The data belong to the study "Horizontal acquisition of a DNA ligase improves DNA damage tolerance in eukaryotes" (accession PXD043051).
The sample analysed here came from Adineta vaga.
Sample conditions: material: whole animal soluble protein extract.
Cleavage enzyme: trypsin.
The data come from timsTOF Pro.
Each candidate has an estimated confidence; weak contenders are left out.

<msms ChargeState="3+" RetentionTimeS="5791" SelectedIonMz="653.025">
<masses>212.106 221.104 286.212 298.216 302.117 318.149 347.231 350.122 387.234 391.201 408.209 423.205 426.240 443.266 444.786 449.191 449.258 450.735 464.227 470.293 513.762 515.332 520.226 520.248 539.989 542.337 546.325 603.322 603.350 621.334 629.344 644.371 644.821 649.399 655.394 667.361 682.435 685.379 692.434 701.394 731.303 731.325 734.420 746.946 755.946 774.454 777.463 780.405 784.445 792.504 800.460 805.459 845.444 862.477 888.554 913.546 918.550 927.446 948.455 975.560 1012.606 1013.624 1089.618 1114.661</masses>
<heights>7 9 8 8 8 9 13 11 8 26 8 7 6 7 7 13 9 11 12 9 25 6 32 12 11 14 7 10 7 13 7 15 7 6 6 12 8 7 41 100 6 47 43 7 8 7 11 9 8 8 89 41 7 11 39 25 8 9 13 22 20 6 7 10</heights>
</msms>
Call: M[Oxidation]MAVAPNLTVLVGELVGAR - tentative, 50% or MM[Oxidation]AVAPNLTVLVGELVGAR - tentative, 45%
The peaks do not settle the modification site.
Observed mass: 1956.053 Da
Fragment assignments, assuming the first:
350.122 → b3
449.191 → b4
515.332 → y5
520.226 → b5
644.371 → y6
701.394 → y7
731.325 → b7
780.405 → b8-64
800.460 → y8
913.546 → y9
927.446 → b9-18
1012.606 → y10